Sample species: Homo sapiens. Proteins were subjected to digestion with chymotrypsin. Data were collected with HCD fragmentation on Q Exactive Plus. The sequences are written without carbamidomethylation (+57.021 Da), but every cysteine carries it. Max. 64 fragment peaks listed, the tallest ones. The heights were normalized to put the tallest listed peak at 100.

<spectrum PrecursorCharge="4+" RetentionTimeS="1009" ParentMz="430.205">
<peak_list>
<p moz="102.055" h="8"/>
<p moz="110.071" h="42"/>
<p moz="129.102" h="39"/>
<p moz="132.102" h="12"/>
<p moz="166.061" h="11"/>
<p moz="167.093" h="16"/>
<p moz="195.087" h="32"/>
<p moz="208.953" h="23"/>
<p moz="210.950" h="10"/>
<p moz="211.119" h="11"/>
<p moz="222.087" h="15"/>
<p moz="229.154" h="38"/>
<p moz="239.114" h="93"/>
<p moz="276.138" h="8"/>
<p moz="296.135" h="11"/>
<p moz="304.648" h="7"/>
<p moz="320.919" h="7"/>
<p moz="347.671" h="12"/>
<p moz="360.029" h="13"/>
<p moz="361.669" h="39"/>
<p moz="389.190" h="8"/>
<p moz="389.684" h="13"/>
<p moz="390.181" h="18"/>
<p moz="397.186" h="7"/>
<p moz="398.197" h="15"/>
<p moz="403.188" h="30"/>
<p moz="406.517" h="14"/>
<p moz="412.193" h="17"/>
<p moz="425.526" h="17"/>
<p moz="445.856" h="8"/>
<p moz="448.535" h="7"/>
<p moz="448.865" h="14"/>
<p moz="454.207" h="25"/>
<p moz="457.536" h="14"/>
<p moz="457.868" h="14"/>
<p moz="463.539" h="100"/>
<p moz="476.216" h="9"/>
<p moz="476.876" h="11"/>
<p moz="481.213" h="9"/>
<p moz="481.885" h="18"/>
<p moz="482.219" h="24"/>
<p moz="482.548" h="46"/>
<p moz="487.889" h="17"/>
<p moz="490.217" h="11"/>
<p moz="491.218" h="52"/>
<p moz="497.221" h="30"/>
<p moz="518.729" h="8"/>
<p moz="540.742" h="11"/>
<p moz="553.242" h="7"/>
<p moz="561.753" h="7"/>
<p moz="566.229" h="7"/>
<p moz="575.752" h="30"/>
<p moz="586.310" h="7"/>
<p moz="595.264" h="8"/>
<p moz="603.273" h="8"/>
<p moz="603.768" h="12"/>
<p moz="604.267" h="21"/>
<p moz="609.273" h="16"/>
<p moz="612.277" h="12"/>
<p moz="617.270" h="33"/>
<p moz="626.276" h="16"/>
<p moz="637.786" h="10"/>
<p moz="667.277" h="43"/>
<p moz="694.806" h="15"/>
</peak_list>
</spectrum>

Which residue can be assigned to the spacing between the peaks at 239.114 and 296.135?
Difference 57.021, in line with glycine (G) (residue mass 57.021).

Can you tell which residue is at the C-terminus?
L/I, that is, leucine or isoleucine.

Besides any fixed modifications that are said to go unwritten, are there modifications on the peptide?
No, there is none to report.

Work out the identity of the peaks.
463.539 = b_14(3+); 239.114 = b_2; 667.277 = b_7; 110.071 = immonium H; 229.154 = y_2; 497.221 = b_15(3+); 425.526 = b_13(3+); 609.273 = b_12(2+); 694.806 = b_14(2+); 406.517 = b_12(3+); 132.102 = y_1; 211.119 = a_2; 540.742 = b_11(2+); 296.135 = b_3; 637.786 = b_13(2+); 481.213 = b_5; 102.055 = immonium E

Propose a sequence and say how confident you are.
{"THGANADARGEHGNTPL": "99%"}

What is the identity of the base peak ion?
m/z 463.539 is assigned as b_14(3+), that is, the first 14 residues (THGANADARGEHGN), charge 3+.

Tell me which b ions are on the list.
b2, b3, b5, b7, b11, b12, b13, b14 and b15.

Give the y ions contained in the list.
y1 and y2.

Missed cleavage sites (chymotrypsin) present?
It has none.